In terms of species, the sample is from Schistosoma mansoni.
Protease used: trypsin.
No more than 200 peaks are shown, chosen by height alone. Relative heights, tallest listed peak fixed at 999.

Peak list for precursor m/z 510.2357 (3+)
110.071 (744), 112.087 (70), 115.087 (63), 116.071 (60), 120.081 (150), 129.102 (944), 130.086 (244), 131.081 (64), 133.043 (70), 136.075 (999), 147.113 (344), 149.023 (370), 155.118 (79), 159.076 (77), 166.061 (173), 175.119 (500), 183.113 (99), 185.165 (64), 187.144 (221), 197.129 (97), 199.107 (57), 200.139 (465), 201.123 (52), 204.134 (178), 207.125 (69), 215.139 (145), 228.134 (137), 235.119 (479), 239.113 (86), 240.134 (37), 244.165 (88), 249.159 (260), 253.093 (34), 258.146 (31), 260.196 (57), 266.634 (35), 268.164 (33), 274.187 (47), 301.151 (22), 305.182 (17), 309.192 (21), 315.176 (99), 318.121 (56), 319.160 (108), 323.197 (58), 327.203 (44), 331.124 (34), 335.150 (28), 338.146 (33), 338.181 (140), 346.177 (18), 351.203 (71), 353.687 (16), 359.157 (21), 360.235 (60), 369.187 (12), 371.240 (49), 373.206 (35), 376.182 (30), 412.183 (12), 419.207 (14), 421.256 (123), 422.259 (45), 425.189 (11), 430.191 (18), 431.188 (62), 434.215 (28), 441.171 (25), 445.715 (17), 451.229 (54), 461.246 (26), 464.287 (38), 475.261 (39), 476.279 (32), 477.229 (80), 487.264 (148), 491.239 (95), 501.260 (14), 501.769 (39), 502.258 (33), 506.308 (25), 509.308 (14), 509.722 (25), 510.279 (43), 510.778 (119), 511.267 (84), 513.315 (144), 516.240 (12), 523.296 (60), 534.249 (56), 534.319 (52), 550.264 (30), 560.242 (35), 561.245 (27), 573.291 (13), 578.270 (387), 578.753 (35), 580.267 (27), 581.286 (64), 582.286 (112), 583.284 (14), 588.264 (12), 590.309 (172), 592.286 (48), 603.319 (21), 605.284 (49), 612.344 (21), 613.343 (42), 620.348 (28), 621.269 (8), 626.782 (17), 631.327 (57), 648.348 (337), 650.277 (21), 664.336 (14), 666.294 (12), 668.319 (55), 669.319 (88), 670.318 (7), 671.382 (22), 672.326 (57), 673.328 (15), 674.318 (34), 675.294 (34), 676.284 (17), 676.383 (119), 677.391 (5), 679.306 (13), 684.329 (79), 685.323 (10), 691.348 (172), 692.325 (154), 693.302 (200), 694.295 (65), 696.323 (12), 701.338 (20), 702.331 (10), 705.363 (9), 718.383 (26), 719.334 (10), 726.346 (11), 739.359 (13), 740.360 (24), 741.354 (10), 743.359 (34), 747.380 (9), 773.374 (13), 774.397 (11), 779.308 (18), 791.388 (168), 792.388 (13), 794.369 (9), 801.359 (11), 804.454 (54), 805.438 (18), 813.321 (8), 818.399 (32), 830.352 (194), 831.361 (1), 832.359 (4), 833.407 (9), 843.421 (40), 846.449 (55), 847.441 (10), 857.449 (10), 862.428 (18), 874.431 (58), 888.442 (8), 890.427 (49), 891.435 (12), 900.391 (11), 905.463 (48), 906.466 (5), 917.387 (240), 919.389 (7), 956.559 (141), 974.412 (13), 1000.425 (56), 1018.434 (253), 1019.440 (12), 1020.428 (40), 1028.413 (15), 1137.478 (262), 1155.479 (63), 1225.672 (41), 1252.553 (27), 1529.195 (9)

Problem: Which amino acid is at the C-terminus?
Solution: Arginine (R).

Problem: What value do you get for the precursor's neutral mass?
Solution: A neutral mass of 1527.685 Da follows from (m/z − 1.00728) × 3.

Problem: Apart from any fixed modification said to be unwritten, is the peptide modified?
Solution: Yes. The peptide carries the following: carbamidomethylation on C12.

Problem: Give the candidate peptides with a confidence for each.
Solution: LYPHTSHDSGVC[+57.0215]R
How sure: very high, 99%
Also possible: none

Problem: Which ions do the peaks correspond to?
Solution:
- Imm-Y, 136.075
- Imm-H, 110.071
- y1, 175.119
- y5, 578.270
- y10-H2O, 1137.478
- a2, 249.159
- y9, 1018.434
- y8, 917.387
- y6, 693.302
- y7, 830.352
- y4, 491.239
- Imm-R-NH3, 112.087
- Imm-C(cam), 133.043
- y9-H2O, 1000.425
- y2-NH3, 318.121
- y6-H2O^2, 338.146
- b7-H2O, 818.399
- y2, 335.150
- y3, 434.215
- y11, 1252.553
- int. TSHD, 441.171
- int. DSGV, 359.157
- y11^2, 626.782
- y9+i, 1019.440
- y7+i, 831.361

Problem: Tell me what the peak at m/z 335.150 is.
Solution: That peak, m/z 335.150, is y2: the last 2 residues (CR), charge 1+.

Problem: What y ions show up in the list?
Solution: y1, y2, y3, y4, y5, y6, y7, y8, y9 and y11.

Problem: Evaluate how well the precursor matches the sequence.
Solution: The calculated value is m/z 510.2369, and the resulting error is -2.3 ppm.

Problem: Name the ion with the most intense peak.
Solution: The ion Imm-Y gives the peak at m/z 136.075; it corresponds to the immonium ion of tyrosine.